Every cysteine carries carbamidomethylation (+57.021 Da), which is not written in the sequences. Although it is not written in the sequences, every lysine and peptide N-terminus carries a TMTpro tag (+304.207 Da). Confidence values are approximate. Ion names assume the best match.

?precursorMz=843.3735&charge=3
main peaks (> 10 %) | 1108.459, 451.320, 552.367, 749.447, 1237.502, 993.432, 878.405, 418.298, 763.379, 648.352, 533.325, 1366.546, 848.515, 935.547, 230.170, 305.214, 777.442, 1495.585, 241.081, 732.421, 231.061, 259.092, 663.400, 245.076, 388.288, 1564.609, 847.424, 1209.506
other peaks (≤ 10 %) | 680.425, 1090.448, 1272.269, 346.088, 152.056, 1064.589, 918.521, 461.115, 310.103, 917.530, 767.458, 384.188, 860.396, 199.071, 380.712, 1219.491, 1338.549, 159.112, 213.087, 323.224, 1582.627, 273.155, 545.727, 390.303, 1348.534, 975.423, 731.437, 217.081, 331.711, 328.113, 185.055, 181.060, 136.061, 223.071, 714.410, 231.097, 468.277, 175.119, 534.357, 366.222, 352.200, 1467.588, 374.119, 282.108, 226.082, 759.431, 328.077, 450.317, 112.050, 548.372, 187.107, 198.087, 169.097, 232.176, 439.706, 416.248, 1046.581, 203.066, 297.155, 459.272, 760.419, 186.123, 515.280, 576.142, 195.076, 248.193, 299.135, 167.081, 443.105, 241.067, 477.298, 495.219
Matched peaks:
  451.320 y(1)
  552.367 y(2)
  680.425 y(3)
  847.424 y(4)
  418.298 b(1)
  533.325 b(2)
  648.352 b(3)
  763.379 b(4)
  878.405 b(5)
  993.432 b(6)
  1108.459 b(7)
  1237.502 b(8)
  1366.546 b(9)
  1495.585 b(10)
  1582.627 b(11)
  534.357 y(2)-H2O
  663.400 y(3)-NH3
  331.711 y(3)-H2O 2+
  749.447 y(4)-H3PO4
  848.515 y(5)-H3PO4
  935.547 y(6)-H3PO4
  468.277 y(6)-H3PO4 2+
  1064.589 y(7)-H3PO4
  860.396 b(5)-H2O
  975.423 b(6)-H2O
  1090.448 b(7)-H2O
  1219.491 b(8)-H2O
  1348.534 b(9)-H2O
  1564.609 b(11)-H2O
  390.303 a(1)
  1209.506 a(8)
  1338.549 a(9)
  1467.588 a(10)
  159.112 int(SV-CO)
  169.097 int(SV-H2O)
  187.107 int(SV)
  199.071 int(ES-H2O)
  203.066 int(DD-CO)
  217.081 int(ES)
  231.061 int(DD)
  231.097 int(EE-CO)
  241.081 int(EE-H2O)
  245.076 int(DE)
  259.092 int(EE)
  346.088 int(DDD)
  374.119 int(DEE)
  461.115 int(DDDD)
  305.214 cleaved tag
Matches:
* LDDDDDDEEESVS[+79.9663]QTK (99%)
PTMs: phosphorylation on S13; Calculated monoisotopic mass: 2527.0984 Da; Matched intensity: 78%; Bond coverage: 15 of 15; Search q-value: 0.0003; Measured neutral mass: 2527.099 Da

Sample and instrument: This one is from Mus musculus. For digestion, trypsin was used. MS used: Orbitrap Fusion Lumos.